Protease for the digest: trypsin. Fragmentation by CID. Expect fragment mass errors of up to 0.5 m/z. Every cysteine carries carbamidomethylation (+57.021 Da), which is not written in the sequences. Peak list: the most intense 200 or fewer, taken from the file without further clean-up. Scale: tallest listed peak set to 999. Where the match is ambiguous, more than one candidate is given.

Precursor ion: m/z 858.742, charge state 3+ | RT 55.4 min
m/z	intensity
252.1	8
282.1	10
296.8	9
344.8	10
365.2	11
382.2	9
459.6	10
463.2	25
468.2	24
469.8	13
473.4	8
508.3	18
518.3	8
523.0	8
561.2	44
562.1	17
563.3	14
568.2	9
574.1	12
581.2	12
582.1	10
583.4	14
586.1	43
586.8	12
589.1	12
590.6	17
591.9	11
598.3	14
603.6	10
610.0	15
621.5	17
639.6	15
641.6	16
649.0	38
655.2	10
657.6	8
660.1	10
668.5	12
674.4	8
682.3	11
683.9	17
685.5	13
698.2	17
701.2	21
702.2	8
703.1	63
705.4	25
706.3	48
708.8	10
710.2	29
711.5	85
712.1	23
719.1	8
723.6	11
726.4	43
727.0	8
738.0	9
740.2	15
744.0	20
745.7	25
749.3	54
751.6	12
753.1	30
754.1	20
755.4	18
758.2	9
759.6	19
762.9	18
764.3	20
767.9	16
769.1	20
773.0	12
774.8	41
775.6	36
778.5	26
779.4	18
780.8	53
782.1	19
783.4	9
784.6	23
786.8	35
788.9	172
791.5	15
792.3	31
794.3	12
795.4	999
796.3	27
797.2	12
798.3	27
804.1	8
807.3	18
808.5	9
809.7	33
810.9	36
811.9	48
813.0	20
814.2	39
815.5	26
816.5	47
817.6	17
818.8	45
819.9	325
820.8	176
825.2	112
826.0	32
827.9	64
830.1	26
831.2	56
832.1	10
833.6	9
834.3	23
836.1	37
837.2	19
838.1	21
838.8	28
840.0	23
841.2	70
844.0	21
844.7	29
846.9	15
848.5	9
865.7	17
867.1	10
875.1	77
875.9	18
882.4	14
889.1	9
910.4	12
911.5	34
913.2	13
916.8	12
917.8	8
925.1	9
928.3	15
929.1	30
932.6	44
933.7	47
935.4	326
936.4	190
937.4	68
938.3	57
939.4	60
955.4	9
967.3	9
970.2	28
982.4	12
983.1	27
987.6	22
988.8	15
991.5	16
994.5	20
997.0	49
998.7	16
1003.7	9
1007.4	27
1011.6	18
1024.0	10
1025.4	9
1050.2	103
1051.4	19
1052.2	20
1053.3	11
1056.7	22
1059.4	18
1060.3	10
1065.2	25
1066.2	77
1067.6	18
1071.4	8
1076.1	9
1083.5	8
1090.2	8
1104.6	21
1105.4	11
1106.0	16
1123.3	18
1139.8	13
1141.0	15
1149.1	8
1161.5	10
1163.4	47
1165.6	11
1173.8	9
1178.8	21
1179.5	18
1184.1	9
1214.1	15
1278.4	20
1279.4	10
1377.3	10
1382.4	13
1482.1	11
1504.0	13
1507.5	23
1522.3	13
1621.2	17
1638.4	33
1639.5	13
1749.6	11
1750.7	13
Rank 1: TDLN[Deamidated]HEN[Deamidated]LKGGDDLDPNYVLSSR [0.80]; TDLN[Deamidated]HENLKGGDDLDPNYVLSSR via the M+1 peak [0.10]
Neutral mass: 2573.204 Da
What each peak is, taking the likeliest candidate: 935.4 = y_8 | 936.4 = y_8 13C | 825.2 = y_22+++ | 1050.2 = y_9 or b_9-NH3 | 711.5 = b_6 | 875.1 = y_16++ | 939.4 = b_8 | 997.0 = y_18++ | 561.2 = y_5 | 932.6 = y_17++ | 649.0 = b_12++ | 1007.4 = b_18++ | 562.1 = y_5 13C